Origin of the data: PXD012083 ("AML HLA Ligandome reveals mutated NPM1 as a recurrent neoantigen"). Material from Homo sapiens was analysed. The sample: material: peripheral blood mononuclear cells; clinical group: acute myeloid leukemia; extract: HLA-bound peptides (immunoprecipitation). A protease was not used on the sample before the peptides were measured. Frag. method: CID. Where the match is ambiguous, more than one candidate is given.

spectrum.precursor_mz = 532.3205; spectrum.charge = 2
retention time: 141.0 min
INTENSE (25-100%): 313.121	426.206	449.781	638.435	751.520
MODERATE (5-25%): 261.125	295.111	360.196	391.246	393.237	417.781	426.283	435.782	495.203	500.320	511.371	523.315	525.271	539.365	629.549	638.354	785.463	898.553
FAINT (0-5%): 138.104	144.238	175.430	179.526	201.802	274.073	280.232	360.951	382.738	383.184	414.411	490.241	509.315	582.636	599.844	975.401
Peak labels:
313.121: y2 +M(ox)F
426.206: y3 +L
525.271: y4 +V
638.354: y5 +L
426.283: b4
539.365: b5 +L
638.435: b6 +V
751.520: b7 +L
898.553: b8 +M(ox)
449.781: b8++
295.111: y2-H2O
511.371: a5
500.320: p-CH4SO++
523.315: p-H2O++
261.125: int(LM(ox))
360.196: int(VLM(ox))
Top hit: GRVLLVLM(ox)F
Match confidence: 0.99
Close rivals: none in contention
Precursor mass error: +0.4 ppm; Explained intensity: 83%; From protein: Surfeit locus protein 4 (SURF4, O15260); Protein positions: 161-169; Species: Homo sapiens; Observed mass: 1062.626 Da; Residues whose order the peaks leave open: G1-L4